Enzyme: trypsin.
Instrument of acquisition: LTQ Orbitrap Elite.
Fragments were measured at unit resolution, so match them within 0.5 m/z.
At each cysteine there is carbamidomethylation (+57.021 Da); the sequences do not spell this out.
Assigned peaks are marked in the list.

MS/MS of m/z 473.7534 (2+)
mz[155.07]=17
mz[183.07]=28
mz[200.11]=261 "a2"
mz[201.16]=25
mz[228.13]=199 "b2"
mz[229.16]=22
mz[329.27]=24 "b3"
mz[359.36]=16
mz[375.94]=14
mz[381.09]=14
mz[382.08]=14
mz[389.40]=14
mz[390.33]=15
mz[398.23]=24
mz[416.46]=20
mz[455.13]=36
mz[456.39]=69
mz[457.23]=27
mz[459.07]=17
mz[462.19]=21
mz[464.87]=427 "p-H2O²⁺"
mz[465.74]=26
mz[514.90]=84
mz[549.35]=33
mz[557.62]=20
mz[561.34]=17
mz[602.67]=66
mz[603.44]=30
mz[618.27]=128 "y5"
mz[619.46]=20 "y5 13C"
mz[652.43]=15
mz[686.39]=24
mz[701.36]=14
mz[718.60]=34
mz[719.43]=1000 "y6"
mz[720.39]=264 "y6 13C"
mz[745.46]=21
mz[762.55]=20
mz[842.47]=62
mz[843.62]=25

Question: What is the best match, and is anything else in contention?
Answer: NITGWLDK [0.95]

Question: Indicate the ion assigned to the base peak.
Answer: m/z 719.43 is identified as y6, representing the last 6 residues (TGWLDK), charge 1+.

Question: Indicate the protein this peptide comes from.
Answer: Myosin-2 (MYH2, Q9TV63), residues 592 to 599; the same sequence is also encoded elsewhere (other genes: 5).

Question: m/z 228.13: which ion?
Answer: The peak at m/z 228.13 belongs to b2, i.e. the first 2 residues (NI), charge 1+.